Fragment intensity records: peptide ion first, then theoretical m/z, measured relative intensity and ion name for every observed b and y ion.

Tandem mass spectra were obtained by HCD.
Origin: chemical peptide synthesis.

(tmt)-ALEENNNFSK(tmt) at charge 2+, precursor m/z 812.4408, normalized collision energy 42
301.207 100 b1
376.276 32 y1
414.291 45 b2
463.308 33 y2
543.334 41 b3
610.376 15 y3
672.377 20 b4
724.419 8 y4
786.419 12 b5
838.462 5 y5
900.462 10 b6
952.505 4 y6
1014.505 10 b7
1081.548 3 y7
1161.574 3 b8
1210.590 2 y8
1248.606 1 b9
1323.674 1 y9

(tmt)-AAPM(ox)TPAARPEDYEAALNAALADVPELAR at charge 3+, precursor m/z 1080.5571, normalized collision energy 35
175.119 18 y1
246.156 2 y2
301.207 43 b1
359.240 11 y3
372.244 51 b2
469.297 2 b3
556.808 5 b9++
585.336 19 y5
616.333 2 b4
669.856 2 b11++
684.404 100 y6
717.380 4 b5
727.369 14 b12++
799.431 7 y7
870.468 13 y8
873.422 5 b14++
885.470 2 b7
908.940 4 b15++
944.459 7 b16++
983.552 11 y9
1001.001 4 b17++
1054.589 14 y10
1058.023 5 b18++
1093.541 4 b19++
1125.626 7 y11
1129.060 4 b20++
1239.669 14 y12
1262.146 24 y24++
1278.634 4 b23++
1312.669 4 y25++
1352.753 6 y13
1423.790 5 y14
1434.714 4 y27++
1494.828 8 y15
1623.870 3 y16
1786.933 22 y17

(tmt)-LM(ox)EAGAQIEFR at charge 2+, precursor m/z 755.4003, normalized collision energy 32
175.119 37 y1
322.187 100 y2
343.254 48 b1
451.230 5 y3
490.290 6 b2
564.314 5 y4
619.332 9 b3
690.369 8 b4
692.373 5 y5
747.391 16 b5
763.410 6 y6
818.428 13 b6
820.431 19 y7
891.468 37 y8
946.487 27 b7
1020.511 24 y9
1059.571 9 b8
1167.546 8 y10
1188.613 18 b9
1335.682 5 b10

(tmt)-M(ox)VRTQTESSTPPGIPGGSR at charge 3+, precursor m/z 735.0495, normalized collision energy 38
175.119 17 y1
237.127 7 y5++
262.151 2 y2
316.691 1 b3++
319.172 2 y3
367.215 1 b4++
370.706 25 y8++
376.194 5 y4
377.206 3 b1
419.233 100 y9++
469.756 2 y10++
473.247 64 y5
476.274 1 b2
546.289 8 b7++
586.331 6 y6
589.805 5 b8++
633.321 11 b9++
643.352 28 y7
683.845 17 b10++
735.863 4 y15++
740.405 76 y8
809.409 7 b13++
837.458 83 y9
864.437 3 y17++
865.951 3 b14++
913.971 9 y18++
914.477 9 b15++
938.505 8 y10
971.499 2 b17++
1025.537 9 y11
1112.569 9 y12
1241.612 3 y13
1342.660 1 y14
1366.683 3 b10
1470.718 2 y15

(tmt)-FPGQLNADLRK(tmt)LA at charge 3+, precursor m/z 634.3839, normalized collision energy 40
203.139 1 y2
358.753 3 y4++
377.239 36 b1
415.295 100 y5++
472.808 1 y6++
474.291 2 b2
531.313 5 b3
560.397 8 y3
621.890 2 y9++
659.371 17 b4
685.919 2 y10++
714.430 3 y11++
762.957 50 y12++
772.456 5 b5
829.582 4 y5
886.498 4 b6
944.609 1 y6
1072.562 14 b8
1129.689 3 y8
1242.773 1 y9

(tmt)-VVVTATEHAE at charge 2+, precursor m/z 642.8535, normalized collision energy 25
148.060 11 y1
219.098 16 y2
329.239 7 b1
356.156 28 y3
428.307 5 b2
485.199 3 y4
527.375 3 b3
533.808 100 b8++
569.327 94 b9++
586.247 2 y5
628.423 4 b4
699.460 6 b5
800.508 8 b6
929.551 32 b7
956.468 3 y9

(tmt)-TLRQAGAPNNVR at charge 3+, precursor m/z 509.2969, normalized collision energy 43
175.119 100 y1
274.187 9 y2
300.167 22 y5++
300.705 29 b3++
331.218 36 b1
364.734 7 b4++
388.230 11 y3
428.764 21 b6++
444.302 28 b2
464.282 70 b7++
502.273 17 y4
512.809 9 b8++
541.794 4 y10++
569.830 62 b9++
598.336 10 y11++
599.326 67 y5
626.852 37 b10++
670.363 10 y6
727.385 40 y7
798.422 30 y8
926.480 17 y9

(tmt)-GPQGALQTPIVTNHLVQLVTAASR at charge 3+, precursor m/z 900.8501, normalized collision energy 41
175.119 19 y1
262.151 4 y2
287.192 13 b1
333.188 5 y3
384.244 2 b2
404.225 9 y4
505.273 15 y5
512.303 16 b3
569.324 39 b4
597.851 2 y11++
604.341 15 y6
640.362 100 b5
705.397 2 y13++
717.425 16 y7
753.446 62 b6
822.457 4 b14++
845.484 31 y8
878.999 2 b15++
881.504 55 b7
910.523 1 y17++
928.533 2 b16++
944.552 53 y9
982.552 47 b8
992.562 1 b17++
1057.636 32 y10
1079.605 2 b9
1192.689 9 b10
1194.695 12 y11
1291.757 7 b11
1308.738 7 y12
1409.786 11 y13
1506.848 4 b13
1508.854 5 y14
1621.938 1 y15
1718.991 4 y16

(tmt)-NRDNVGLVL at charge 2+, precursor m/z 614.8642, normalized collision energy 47
132.102 11 y1
231.170 16 y2
344.213 12 b1
365.196 50 b4++
414.730 17 b5++
443.241 100 b6++
499.783 12 b7++
500.314 8 b2
615.341 12 b3
729.384 19 b4
828.453 6 b5
885.474 43 b6
998.558 6 b7

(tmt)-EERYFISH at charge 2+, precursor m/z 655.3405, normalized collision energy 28
156.077 100 y1
243.109 52 y2
356.193 9 y3
359.213 13 b1
477.748 15 b5++
488.255 12 b2
503.261 6 y4
534.290 34 b6++
577.806 69 b7++
644.357 9 b3
666.325 7 y5
807.420 4 b4
822.426 11 y6
951.468 22 y7
954.488 13 b5
1067.572 32 b6
1154.604 66 b7

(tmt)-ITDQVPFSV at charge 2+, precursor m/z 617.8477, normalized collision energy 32
118.086 3 y1
205.118 18 y2
343.254 6 b1
352.187 4 y3
444.302 2 b2
449.239 35 y4
559.329 21 b3
687.387 74 b4
786.456 100 b5
883.509 2 b6
1030.577 6 b7

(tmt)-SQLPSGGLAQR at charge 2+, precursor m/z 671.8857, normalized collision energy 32
175.119 54 y1
303.178 7 y2
317.202 25 b1
374.215 3 y3
445.261 50 b2
558.345 74 b3
601.342 5 y6
688.374 4 y7
742.430 12 b5
785.426 100 y8
799.451 11 b6
856.473 21 b7
898.510 23 y9
969.557 25 b8
1026.569 23 y10
1040.594 23 b9
1168.652 16 b10

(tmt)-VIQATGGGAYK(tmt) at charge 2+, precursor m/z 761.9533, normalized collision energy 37
329.239 100 b1
376.276 66 y1
442.323 58 b2
539.339 26 y2
541.296 13 y9++
570.381 56 b3
610.376 11 y3
641.418 35 b4
667.398 14 y4
724.419 18 y5
742.466 13 b5
781.441 38 y6
799.488 7 b6
856.509 6 b7
882.488 37 y7
913.530 11 b8
953.525 38 y8
984.568 20 b9
1081.584 32 y9
1147.631 10 b10
1194.668 32 y10